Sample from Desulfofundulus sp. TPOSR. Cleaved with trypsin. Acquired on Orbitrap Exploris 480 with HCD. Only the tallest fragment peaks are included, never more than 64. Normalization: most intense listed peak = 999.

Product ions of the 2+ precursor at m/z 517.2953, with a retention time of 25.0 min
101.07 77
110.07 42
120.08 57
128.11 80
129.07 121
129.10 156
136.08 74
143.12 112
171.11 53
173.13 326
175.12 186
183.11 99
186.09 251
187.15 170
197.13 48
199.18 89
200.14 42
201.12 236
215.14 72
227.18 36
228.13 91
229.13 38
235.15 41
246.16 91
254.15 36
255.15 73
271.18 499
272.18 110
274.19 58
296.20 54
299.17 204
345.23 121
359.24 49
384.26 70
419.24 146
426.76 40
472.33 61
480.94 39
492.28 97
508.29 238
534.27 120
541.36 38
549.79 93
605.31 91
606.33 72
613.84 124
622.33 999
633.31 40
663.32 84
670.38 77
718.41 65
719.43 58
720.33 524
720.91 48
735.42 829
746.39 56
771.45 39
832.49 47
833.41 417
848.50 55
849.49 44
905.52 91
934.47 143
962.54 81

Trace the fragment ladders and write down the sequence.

Precursor: m/z 517.2953; charge: 2+; neutral mass: 1032.576 Da.

y ladder from the C-terminus, baseline water + proton = 19.018:
y1 175.12: +156.10 = R
y2 246.16: +71.04 = A
y3 345.23: +99.07 = V
y4 508.29: +163.06 = Y
y5 622.33: +114.04 = N
y6 735.42: +113.09 = L/I
y7 848.50: +113.08 = L/I
y8 905.52: +57.02 = G
y9 962.54: +57.02 = G
What is left from the last y ion to MH+: 71.04 = A

b ions read from the N-terminal end; the starting point is a proton (1.007):
b 129.07: +128.06 = a gap, perhaps Q, or A + G
b 186.09: +57.02 = G
b 299.17: +113.08 = L/I

We match the spectrum to AGGLINYVAR, calculated mass 1032.572 Da. These steps cannot tell L from I.

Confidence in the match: 0.99
Fragment annotation:
mz,ion
101.07,a2+
129.07,b2+
136.08,immonium Y
143.12,internal GL-CO
171.11,internal GL
175.12,y1+
186.09,b3+
199.18,internal LI-CO
200.14,internal IN-CO
227.18,internal LI
228.13,internal IN
229.13,y2-NH3+
246.16,y2+
271.18,a4+
299.17,b4+
345.23,y3+
508.29,y4+
622.33,y5+
735.42,y6+
848.50,y7+
905.52,y8+
962.54,y9+